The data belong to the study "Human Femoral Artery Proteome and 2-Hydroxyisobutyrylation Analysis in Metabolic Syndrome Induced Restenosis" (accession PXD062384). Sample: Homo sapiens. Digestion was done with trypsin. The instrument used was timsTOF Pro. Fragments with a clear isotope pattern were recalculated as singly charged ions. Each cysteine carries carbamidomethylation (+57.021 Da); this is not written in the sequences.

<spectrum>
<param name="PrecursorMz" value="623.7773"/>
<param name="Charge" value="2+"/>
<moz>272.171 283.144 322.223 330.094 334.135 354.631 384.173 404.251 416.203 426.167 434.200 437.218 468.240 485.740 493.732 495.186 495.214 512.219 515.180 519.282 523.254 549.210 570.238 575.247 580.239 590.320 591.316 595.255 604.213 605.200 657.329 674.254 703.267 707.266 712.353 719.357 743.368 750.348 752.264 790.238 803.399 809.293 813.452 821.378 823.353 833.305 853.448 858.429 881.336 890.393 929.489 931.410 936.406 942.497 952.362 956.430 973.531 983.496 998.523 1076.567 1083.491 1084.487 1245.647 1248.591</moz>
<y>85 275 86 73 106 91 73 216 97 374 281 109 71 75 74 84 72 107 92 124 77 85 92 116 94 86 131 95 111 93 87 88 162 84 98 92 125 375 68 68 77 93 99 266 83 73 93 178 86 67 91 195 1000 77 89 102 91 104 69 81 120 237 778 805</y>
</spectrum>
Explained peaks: 283.144 = a2; 404.251 = y4; 426.167 = b3; 519.282 = y5; 590.320 = y6; 750.348 = y7; 821.378 = y8; 936.406 = y9; 1083.491 = y10
Leading candidate: YFDACADAVSK (confidence 0.90)
Elemental formula: C54H79N13O19S
Precursor mass error: +5.2 ppm
Bonds covered: 7 of 10
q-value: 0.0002
Source protein: Ceramide transfer protein (CERT1, Q9Y5P4)
Species: Homo sapiens